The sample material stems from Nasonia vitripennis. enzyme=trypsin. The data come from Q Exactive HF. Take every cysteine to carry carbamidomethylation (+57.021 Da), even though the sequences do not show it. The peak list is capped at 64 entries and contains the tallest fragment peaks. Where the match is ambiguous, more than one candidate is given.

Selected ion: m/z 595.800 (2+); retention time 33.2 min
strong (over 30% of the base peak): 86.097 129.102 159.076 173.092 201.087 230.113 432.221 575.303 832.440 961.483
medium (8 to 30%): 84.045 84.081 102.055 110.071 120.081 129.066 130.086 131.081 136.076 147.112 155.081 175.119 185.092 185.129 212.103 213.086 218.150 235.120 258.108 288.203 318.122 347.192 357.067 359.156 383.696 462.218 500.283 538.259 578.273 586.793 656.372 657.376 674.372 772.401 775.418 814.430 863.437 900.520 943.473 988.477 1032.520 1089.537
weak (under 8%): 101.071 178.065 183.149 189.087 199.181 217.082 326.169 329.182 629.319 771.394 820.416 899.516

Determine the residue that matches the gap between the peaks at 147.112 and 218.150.
The gap equals 71.038 and corresponds to alanine (A), which has a residue mass of 71.037.

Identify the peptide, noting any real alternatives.
TGAEGTVLDEAK (0.99)

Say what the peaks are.
84.045,immonium E-H2O
84.081,immonium K-NH3
86.097,immonium L/I
101.071,int GA-CO
102.055,immonium E
129.066,int GA
129.102,y1-H2O
130.086,y1-NH3
131.081,a2
147.112,y1
159.076,b2
173.092,int AE-CO
201.087,int AE
212.103,b3-H2O
218.150,y2
230.113,b3
258.108,int GAE
329.182,y3-H2O
347.192,y3
359.156,b4
462.218,y4
575.303,y5
586.793,p-H2O++
674.372,y6
775.418,y7
814.430,y8-H2O
832.440,y8
943.473,y9-H2O
961.483,y9
1032.520,y10
1089.537,y11